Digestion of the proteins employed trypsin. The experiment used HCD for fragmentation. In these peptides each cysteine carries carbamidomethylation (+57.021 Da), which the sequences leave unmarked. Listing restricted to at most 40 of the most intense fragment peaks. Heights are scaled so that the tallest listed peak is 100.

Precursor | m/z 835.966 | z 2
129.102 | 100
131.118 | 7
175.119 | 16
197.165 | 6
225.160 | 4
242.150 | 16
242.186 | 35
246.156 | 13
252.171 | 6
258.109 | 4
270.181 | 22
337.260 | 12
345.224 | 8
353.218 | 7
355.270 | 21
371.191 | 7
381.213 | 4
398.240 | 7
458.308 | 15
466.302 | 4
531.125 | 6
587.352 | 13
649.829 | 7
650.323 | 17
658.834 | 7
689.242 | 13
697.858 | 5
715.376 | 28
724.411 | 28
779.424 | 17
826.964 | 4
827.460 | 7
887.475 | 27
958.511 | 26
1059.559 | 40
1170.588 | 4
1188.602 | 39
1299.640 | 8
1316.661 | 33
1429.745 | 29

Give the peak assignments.
y1: 175.119
b2-NH3: 225.160
int. LQ: 242.150
b2: 242.186
y2: 246.156
int. QE: 258.109
b3-H2O: 337.260
y3: 345.224
b3: 355.270
int. LQE: 371.191
y4: 458.308
b4-NH3: 466.302
y5: 587.352
y11-H2O++: 649.829
y11-NH3++: 650.323
y11++: 658.834
y12++: 715.376
y6: 724.411
y13++: 779.424
precursor-H2O++: 826.964
precursor-NH3++: 827.460
y7: 887.475
y8: 958.511
y9: 1059.559
y10-H2O: 1170.588
y10: 1188.602
y11-NH3: 1299.640
y11: 1316.661
y12: 1429.745

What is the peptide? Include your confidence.
LKLQETAYHELVAR [high, 99%]

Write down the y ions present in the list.
y1, y2, y3, y4, y5, y6, y7, y8, y9, y10, y11, y12 and y13.